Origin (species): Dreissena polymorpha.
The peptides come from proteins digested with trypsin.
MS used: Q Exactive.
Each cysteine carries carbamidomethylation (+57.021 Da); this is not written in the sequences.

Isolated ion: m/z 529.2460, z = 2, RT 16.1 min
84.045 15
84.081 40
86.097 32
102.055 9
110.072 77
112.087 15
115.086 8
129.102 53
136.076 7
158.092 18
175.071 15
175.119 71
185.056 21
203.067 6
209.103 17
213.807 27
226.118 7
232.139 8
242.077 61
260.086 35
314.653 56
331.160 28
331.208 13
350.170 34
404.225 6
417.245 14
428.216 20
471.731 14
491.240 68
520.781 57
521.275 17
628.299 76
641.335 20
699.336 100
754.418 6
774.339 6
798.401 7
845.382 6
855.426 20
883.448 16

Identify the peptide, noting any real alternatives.
DSGVAHCVGR
Estimated probability: 99%

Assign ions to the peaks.
110.072 -> imm(H), 112.087 -> imm(R-NH3), 158.092 -> y(1)-NH3, 175.071 -> a(2), 175.119 -> y(1), 185.056 -> b(2)-H2O, 203.067 -> b(2), 209.103 -> int AH, 232.139 -> y(2), 242.077 -> b(3)-H2O, 260.086 -> b(3), 314.653 -> y(5)++, 331.208 -> y(3), 350.170 -> y(6)++, 428.216 -> y(8)++, 471.731 -> y(9)++, 491.240 -> y(4), 628.299 -> y(5), 699.336 -> y(6), 798.401 -> y(7), 855.426 -> y(8)

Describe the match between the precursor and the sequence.
m/z (calc) = 529.2458; error = +0.3 ppm.

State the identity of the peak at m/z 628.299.
The signal at m/z 628.299 is annotated y(5): the last 5 residues (HCVGR), charge 1+.